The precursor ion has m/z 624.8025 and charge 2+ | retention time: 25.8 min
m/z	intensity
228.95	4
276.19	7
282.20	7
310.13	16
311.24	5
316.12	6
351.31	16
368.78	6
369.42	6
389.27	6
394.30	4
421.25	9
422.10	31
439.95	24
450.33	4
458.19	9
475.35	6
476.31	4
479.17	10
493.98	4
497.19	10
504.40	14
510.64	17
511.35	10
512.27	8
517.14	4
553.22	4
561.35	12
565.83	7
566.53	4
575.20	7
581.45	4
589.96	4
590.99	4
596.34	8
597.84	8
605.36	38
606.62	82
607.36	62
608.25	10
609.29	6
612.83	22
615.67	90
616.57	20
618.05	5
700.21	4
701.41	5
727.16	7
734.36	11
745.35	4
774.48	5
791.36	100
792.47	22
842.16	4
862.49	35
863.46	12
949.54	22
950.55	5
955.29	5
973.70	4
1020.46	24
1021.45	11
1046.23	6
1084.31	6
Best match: EVASAGETDIEK (prob. 99%)
Mass error: +1.9 ppm
Backbone bonds with an ion: 9 of 11
Protein match: DhaL domain-containing protein (SAMN02745229_02239, A0A1M5ZGR2)
Residues: 146-157
Marked peaks:
ion	m/z
y2	276.19
y3	389.27
y4	504.40
y5	605.36
y6	734.36
y7	791.36
y8	862.49
y9	949.54
y9(2+)	475.35
y10	1020.46
y10(2+)	510.64
b5	458.19
b8	745.35
y7-NH3	774.48
b3-H2O	282.20
b6-H2O	497.19
parent-H2O(2+)	615.67
y7+i	792.47
y8+i	863.46
y9+i	950.55
y10+i	1021.45

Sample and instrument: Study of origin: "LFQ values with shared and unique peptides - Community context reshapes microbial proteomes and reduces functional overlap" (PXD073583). The sample: medium: YCFA medium. Proteolysis: trypsin. How were the ions fragmented? By CID. The fragment scans are low resolution (about ±0.5 m/z).